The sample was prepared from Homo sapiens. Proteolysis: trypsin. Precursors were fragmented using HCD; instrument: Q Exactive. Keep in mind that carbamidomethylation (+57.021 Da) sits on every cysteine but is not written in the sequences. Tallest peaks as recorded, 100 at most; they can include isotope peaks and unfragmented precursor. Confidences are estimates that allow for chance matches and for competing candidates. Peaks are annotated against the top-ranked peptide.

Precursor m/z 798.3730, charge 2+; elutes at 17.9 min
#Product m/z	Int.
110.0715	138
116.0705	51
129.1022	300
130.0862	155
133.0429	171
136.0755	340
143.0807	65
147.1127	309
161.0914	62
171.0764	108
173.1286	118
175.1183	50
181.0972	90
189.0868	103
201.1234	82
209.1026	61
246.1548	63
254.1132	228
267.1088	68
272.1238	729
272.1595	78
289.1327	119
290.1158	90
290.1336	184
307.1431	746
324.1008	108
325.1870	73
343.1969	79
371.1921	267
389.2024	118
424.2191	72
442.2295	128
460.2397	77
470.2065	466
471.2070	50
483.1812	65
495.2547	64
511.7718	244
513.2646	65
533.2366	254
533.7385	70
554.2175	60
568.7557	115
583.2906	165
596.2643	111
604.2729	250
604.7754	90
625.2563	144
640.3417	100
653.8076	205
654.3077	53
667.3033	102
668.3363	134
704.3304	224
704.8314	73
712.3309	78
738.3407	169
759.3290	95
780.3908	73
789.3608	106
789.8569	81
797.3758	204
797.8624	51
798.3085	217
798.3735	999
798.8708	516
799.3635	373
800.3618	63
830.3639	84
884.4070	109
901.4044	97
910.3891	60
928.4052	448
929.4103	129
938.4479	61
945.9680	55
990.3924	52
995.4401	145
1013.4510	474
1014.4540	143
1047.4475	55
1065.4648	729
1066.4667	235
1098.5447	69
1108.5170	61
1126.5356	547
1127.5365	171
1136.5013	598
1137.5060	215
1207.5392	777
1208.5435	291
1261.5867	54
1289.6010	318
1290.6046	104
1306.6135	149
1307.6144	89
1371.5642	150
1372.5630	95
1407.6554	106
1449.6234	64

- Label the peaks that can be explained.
  147.1127 [y1], 307.1431 [y2], 470.2065 [y3], 583.2906 [y4], 712.3309 [y5], 928.4052 [y7], 1065.4648 [y8], 533.2366 [y8(2+)], 1136.5013 [y9], 568.7557 [y9(2+)], 1207.5392 [y10], 604.2729 [y10(2+)], 1306.6135 [y11], 653.8076 [y11(2+)], 1407.6554 [y12], 704.3304 [y12(2+)], 189.0868 [b2], 290.1336 [b3], 389.2024 [b4], 460.2397 [b5], 668.3363 [b7], 884.4070 [b9], 1013.4510 [b10], 1126.5356 [b11], 1289.6010 [b12], 1449.6234 [b13], 129.1022 [y1-H2O], 130.0862 [y1-NH3], 289.1327 [y2-H2O], 290.1158 [y2-NH3], 910.3891 [y7-H2O], 1047.4475 [y8-H2O], 171.0764 [b2-H2O], 272.1238 [b3-H2O], 371.1921 [b4-H2O], 442.2295 [b5-H2O], 513.2646 [b6-H2O], 995.4401 [b10-H2O], 1108.5170 [b11-H2O], 161.0914 [a2], 640.3417 [a7], 1098.5447 [a11], 789.3608 [parent-H2O(2+)], 798.3735 [parent(2+)], 143.0807 [int. AA], 173.1286 [int. TV-CO], 201.1234 [int. TV], 209.1026 [int. AH], 267.1088 [int. HE], 272.1595 [int. TVA], 324.1008 [int. YC], 343.1969 [int. TVAA], 483.1812 [int. HESE], 110.0715 [H immonium], 133.0429 [C(cam) immonium], 136.0755 [Y immonium], 471.2070 [y3+i], 533.7385 [y8(2+)+i], 604.7754 [y10(2+)+i], 654.3077 [y11(2+)+i], 704.8314 [y12(2+)+i], 789.8569 [parent-H2O(2+)+i], 798.8708 [parent(2+)+i], 929.4103 [y7+i], 1014.4540 [b10+i], 1066.4667 [y8+i], 1127.5365 [b11+i], 1137.5060 [y9+i], 1208.5435 [y10+i], 1290.6046 [b12+i], 1307.6144 [y11+i]

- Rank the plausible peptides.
  STTVAAHESEIYCK (confidence 99%)

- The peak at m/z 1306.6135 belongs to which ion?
  Ion: y11. m/z: 1306.6135. Corresponds to the last 11 residues (VAAHESEIYCK), charge 1+.

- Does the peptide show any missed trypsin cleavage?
  None.

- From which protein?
  Cysteine and glycine-rich protein 3 (CSRP3, P50461), residues 46 to 59.